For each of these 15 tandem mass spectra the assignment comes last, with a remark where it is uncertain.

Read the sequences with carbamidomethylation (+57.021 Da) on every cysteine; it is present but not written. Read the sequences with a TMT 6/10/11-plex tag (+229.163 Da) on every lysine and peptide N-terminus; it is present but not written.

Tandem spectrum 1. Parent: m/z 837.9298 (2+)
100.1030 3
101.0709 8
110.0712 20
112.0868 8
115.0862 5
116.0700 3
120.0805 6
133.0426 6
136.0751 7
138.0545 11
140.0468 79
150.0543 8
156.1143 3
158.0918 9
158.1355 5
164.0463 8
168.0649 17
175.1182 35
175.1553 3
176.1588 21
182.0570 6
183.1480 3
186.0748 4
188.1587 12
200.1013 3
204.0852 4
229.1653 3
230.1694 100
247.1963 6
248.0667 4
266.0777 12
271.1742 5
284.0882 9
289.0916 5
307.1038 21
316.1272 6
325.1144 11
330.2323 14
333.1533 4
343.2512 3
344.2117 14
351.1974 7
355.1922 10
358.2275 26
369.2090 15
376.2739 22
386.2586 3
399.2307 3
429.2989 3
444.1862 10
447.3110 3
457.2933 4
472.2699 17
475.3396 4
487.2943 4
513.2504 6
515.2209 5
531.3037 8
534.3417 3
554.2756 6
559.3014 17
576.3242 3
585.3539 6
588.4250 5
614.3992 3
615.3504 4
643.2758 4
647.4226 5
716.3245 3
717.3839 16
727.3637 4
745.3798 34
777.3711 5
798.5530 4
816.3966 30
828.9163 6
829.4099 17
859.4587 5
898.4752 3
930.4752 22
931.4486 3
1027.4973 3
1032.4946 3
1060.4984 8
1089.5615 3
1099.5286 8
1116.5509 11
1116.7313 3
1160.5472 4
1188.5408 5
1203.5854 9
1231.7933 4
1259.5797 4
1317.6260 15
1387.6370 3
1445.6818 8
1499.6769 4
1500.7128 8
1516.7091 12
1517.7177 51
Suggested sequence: unknown

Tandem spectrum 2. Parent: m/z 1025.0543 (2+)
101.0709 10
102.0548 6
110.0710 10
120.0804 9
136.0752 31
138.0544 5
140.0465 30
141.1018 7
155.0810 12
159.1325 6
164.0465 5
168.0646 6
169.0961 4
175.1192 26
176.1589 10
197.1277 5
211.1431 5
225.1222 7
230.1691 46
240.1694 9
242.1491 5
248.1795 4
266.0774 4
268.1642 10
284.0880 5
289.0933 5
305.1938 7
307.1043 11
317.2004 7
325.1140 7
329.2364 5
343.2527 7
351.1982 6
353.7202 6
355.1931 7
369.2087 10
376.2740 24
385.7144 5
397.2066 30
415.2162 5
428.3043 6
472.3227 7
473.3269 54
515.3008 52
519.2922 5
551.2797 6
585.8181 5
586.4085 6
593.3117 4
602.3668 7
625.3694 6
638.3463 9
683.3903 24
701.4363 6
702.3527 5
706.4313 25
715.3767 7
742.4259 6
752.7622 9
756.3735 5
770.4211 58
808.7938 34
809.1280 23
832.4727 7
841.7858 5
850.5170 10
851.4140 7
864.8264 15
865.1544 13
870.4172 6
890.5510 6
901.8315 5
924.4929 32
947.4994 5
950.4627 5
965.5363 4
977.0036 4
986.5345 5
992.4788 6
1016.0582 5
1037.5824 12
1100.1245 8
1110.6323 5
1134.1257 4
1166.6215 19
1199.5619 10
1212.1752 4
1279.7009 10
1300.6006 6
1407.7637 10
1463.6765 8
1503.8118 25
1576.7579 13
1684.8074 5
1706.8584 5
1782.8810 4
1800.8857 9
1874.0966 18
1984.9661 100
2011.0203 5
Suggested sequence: no confident match

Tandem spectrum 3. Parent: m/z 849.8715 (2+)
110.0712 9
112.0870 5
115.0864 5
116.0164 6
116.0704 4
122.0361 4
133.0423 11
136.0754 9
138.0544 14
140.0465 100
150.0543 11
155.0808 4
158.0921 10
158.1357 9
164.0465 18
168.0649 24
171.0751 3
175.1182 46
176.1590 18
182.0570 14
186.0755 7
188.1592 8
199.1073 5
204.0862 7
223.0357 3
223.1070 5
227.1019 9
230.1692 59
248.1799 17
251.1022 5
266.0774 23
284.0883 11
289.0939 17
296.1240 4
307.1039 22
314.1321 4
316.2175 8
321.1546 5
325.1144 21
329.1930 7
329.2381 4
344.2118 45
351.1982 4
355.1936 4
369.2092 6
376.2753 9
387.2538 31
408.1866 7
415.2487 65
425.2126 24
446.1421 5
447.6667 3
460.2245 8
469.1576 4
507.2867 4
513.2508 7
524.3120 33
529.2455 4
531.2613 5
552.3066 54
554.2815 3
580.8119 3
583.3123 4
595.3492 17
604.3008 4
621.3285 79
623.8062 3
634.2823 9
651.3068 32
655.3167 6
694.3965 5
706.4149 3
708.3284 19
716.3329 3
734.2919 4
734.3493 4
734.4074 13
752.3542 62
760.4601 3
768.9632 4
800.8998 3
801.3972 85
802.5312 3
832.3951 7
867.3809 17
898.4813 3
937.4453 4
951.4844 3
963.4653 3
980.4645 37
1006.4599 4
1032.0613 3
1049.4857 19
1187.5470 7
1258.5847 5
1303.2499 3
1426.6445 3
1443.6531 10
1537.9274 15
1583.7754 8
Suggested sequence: unidentified

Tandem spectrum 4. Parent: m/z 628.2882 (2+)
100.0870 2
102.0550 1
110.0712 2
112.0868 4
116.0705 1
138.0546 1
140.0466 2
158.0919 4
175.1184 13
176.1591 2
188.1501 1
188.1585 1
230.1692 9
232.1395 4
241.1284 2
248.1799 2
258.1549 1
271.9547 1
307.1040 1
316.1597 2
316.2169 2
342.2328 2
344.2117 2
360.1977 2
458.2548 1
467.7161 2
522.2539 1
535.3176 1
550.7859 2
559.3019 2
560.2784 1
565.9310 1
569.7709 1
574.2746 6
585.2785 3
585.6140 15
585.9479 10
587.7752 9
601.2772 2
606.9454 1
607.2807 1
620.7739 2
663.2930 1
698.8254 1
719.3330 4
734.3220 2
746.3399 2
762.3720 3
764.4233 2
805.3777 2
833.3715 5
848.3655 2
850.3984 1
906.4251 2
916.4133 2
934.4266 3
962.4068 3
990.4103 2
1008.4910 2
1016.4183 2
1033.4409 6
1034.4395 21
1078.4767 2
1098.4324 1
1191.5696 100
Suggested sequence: NNTCNTM[Oxidation]R
ID confidence: good
Chemical formula: C44[13C]4H83N16[15N]O18S2 | Calculated mass: 1254.5648 Da | Bond coverage: 7 of 7
Peak identities:
175.1184,y1
344.2117,b1
458.2548,b2
559.3019,b3
719.3330,b4
833.3715,b5
934.4266,b6
158.0919,y1-NH3
258.1549,y2-CH4SO
734.3220,y6-CH4SO
848.3655,y7-CH4SO
916.4133,b6-H2O
316.2169,a1
805.3777,a5
906.4251,a6
112.0868,imm. R-NH3
230.1692,cleaved tag

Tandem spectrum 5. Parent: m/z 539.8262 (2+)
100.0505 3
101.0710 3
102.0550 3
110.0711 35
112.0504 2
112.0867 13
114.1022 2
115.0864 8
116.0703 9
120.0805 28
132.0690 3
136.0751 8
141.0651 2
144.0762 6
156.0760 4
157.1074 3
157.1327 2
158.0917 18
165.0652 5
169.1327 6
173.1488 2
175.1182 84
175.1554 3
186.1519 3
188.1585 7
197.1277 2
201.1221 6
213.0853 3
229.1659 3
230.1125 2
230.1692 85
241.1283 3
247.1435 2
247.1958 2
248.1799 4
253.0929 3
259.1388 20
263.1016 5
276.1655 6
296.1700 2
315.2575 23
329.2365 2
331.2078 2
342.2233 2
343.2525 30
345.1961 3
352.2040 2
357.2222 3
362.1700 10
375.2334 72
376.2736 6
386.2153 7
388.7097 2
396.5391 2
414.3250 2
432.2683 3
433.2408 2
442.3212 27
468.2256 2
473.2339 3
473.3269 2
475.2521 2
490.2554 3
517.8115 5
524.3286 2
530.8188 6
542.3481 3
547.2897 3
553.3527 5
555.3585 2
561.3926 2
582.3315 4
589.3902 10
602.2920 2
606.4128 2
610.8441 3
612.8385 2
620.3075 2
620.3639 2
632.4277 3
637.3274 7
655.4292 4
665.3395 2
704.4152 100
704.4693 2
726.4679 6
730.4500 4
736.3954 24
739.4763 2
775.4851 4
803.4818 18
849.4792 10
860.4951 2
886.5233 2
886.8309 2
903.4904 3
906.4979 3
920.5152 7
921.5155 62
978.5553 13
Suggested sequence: IVFDSLR
ID confidence: tentative
Peak identities:
175.1182,y1
375.2334,y3
490.2554,y4
637.3274,y5
736.3954,y6
343.2525,b1
442.3212,b2
589.3902,b3
704.4152,b4
157.1074,y1-H2O
158.0917,y1-NH3
357.2222,y3-H2O
473.2339,y4-NH3
620.3075,y5-NH3
886.5233,b6-H2O
315.2575,a1
414.3250,a2
561.3926,a3
530.8188,prec-H2O^2+
201.1221,int(SL)
247.1435,int(VF)
263.1016,int(FD)
362.1700,int(VFD)
112.0867,imm. R-NH3
120.0805,imm. F
230.1692,cleaved tag

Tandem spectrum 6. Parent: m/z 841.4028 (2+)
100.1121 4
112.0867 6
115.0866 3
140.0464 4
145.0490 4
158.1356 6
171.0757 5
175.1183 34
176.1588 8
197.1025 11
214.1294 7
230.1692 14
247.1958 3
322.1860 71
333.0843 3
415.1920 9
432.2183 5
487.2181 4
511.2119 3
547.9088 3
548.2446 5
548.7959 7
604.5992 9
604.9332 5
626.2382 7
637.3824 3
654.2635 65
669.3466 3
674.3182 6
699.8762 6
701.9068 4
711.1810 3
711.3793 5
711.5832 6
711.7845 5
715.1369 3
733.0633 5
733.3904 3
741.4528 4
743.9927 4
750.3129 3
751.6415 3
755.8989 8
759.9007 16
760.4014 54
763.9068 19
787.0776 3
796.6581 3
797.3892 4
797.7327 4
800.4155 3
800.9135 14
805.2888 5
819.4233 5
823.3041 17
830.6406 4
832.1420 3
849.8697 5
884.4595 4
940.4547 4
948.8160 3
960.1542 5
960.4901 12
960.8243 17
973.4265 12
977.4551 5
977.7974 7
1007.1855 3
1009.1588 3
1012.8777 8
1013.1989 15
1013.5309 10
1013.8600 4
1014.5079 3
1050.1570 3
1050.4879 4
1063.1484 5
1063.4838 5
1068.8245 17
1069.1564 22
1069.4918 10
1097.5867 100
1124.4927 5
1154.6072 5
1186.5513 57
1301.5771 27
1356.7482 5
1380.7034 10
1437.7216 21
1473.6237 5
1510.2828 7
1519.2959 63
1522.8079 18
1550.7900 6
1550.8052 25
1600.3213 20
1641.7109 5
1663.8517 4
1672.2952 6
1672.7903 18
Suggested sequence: no reliable match

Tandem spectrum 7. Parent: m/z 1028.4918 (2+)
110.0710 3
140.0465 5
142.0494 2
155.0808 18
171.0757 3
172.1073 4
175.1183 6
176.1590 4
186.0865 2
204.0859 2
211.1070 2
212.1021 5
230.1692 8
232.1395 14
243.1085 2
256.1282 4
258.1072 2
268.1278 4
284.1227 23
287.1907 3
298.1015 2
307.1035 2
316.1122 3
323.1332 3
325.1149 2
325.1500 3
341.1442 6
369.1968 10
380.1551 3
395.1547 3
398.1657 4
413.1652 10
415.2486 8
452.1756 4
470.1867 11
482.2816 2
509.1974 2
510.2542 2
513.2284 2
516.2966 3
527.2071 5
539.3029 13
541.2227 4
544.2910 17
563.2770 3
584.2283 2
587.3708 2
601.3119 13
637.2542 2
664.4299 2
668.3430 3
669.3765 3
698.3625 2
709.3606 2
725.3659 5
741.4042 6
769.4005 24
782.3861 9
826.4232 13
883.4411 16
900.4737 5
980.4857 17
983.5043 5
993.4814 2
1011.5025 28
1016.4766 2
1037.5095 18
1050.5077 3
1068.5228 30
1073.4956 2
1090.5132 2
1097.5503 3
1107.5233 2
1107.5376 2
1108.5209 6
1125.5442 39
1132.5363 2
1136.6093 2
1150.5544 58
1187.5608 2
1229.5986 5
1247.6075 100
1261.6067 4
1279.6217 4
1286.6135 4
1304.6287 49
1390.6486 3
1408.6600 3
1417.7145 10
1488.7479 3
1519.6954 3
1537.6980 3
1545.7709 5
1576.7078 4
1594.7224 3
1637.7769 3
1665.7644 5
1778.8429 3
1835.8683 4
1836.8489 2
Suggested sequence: not identified

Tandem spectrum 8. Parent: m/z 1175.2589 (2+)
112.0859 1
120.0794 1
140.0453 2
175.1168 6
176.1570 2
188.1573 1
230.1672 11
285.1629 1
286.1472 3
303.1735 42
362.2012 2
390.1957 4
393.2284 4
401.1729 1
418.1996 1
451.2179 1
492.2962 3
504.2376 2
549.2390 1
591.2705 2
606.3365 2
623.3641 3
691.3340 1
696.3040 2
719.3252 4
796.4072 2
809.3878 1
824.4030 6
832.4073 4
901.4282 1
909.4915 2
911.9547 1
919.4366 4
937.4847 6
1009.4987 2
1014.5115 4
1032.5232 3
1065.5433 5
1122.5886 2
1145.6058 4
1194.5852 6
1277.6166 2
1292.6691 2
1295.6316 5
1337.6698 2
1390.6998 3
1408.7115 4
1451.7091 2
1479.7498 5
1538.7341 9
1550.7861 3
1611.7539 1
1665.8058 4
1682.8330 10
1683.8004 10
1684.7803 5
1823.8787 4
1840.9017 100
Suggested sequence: no confident match

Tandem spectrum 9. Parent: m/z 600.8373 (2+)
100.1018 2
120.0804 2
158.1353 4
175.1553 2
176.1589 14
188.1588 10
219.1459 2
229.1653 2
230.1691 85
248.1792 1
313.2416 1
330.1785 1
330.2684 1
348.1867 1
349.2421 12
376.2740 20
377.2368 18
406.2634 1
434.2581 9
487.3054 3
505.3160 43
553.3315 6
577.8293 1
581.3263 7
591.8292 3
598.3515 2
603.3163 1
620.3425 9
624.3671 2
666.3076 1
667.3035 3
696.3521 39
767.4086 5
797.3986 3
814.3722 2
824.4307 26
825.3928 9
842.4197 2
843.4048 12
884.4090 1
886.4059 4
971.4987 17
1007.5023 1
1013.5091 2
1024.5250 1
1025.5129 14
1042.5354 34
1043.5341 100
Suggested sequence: none found

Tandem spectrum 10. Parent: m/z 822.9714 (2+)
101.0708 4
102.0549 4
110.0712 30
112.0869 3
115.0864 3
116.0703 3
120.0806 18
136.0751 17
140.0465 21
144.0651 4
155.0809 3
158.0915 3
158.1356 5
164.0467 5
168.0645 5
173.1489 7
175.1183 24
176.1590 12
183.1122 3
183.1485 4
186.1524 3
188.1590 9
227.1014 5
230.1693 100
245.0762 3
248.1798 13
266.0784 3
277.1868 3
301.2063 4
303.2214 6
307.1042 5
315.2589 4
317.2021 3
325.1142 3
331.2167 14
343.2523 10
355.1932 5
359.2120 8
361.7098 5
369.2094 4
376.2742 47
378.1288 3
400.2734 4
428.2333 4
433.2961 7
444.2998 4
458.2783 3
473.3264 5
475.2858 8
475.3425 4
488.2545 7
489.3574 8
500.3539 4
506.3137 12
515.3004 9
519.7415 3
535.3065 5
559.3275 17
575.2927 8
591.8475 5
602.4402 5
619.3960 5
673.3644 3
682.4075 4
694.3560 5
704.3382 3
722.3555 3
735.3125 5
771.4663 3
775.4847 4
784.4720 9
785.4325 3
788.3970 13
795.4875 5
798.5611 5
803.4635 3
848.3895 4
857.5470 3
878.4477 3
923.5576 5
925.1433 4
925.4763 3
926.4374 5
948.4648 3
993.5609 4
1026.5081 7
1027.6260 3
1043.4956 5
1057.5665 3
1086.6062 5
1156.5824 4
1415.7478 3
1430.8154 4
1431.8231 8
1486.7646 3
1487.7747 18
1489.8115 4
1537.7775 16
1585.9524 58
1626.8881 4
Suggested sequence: unknown

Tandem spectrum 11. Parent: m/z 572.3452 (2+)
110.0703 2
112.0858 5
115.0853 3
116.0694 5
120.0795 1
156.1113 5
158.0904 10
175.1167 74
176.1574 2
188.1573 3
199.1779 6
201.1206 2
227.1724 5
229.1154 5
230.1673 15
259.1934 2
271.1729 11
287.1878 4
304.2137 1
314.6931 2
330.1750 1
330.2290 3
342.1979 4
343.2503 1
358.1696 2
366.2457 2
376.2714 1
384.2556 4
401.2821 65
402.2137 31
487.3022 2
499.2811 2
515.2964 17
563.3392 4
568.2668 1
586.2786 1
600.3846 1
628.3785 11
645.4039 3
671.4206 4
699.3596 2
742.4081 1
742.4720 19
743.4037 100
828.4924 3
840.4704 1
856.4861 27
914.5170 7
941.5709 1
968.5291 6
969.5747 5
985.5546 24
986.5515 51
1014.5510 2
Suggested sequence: GDILDLLR
ID confidence: good
Chemical formula: C48[13C]4H91N12[15N]O15 | Calculated mass: 1142.6862 Da | Bond coverage: 7 of 7
Peak identities:
175.1167,y1
401.2821,y3
742.4720,y6
287.1878,b1
402.2137,b2
515.2964,b3
628.3785,b4
743.4037,b5
856.4861,b6
969.5747,b7
158.0904,y1-NH3
271.1729,y2-NH3
384.2556,y3-NH3
499.2811,y4-NH3
840.4704,y7-NH3
259.1934,a1
487.3022,a3
600.3846,a4
828.4924,a6
941.5709,a7
563.3392,prec-H2O^2+
199.1779,int(IL-CO)
201.1206,int(DI-CO)
227.1724,int(IL)
229.1154,int(DI)
342.1979,int(DIL)
112.0858,imm. R-NH3
230.1673,cleaved tag

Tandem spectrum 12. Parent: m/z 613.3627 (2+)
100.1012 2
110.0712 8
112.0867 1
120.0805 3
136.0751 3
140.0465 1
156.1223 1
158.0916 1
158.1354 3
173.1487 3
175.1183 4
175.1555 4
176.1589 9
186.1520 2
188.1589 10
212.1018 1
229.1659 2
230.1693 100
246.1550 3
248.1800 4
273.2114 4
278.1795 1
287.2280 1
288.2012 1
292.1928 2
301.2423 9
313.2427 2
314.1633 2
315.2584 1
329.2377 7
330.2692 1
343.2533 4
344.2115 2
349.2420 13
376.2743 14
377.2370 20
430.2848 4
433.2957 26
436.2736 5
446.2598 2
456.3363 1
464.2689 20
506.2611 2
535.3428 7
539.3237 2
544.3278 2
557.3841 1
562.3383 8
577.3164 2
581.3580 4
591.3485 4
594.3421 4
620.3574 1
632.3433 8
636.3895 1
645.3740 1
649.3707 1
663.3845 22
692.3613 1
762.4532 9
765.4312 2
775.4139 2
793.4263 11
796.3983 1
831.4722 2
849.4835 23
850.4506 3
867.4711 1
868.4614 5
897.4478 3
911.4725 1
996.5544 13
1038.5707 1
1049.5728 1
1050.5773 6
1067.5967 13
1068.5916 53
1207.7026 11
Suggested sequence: FSVTEGK
ID confidence: good
Chemical formula: C50[13C]8H94N10[15N]2O16 | Calculated mass: 1224.7120 Da | Bond coverage: 6 of 6
Peak identities:
376.2743,y1
433.2957,y2
562.3383,y3
663.3845,y4
762.4532,y5
849.4835,y6
377.2370,b1
464.2689,b2
793.4263,b5
850.4506,b6
544.3278,y3-H2O
645.3740,y4-H2O
831.4722,y6-H2O
446.2598,b2-H2O
775.4139,b5-H2O
349.2420,a1
436.2736,a2
535.3428,a3
765.4312,a5
120.0805,imm. F
230.1693,cleaved tag

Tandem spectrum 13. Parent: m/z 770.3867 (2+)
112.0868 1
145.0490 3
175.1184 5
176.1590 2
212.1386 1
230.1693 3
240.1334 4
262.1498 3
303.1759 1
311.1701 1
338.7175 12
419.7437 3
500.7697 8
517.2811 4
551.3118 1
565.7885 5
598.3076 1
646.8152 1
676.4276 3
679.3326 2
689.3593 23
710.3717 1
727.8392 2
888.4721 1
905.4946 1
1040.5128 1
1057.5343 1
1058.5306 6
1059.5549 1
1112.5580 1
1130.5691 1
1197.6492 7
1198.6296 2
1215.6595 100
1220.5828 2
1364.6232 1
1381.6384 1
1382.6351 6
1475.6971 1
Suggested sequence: unidentified

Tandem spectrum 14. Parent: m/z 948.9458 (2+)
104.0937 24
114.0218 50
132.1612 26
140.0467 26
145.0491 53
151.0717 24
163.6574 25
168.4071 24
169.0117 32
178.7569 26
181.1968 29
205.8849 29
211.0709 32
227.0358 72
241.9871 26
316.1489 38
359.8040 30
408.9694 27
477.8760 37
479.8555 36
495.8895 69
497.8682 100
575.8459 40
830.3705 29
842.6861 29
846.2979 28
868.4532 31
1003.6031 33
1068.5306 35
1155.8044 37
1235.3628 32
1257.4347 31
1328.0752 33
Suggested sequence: unassigned

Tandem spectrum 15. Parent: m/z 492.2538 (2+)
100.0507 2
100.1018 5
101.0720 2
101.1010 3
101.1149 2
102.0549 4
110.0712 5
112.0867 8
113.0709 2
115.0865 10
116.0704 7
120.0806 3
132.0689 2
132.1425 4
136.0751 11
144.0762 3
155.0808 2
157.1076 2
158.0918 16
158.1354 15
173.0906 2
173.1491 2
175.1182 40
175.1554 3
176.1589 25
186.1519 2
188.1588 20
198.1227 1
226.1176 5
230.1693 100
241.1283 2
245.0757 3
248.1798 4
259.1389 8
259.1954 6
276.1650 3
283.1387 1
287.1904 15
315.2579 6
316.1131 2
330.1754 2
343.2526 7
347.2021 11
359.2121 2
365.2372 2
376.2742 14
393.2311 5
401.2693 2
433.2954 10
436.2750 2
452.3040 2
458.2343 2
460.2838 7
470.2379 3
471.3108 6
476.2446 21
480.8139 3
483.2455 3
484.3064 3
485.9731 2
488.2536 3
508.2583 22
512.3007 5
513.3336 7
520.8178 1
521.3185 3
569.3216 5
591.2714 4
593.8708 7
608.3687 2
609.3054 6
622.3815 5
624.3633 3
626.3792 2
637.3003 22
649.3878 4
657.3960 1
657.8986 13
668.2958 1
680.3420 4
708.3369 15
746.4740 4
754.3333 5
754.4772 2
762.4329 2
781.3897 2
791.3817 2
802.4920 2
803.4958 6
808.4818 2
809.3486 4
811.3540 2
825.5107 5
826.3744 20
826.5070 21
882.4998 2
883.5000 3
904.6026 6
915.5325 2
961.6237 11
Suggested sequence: no reliable match

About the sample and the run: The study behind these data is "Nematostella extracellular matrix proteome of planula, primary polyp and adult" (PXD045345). The sample originates from Nematostella vectensis. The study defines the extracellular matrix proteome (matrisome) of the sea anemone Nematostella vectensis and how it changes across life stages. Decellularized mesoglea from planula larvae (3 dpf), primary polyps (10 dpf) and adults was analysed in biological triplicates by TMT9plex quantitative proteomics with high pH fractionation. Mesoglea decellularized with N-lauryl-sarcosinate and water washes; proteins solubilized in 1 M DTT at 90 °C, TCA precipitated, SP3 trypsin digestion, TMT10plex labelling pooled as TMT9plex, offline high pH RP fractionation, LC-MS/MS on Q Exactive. Peptides were produced with trypsin as the protease. Mass spectrometer: Q Exactive.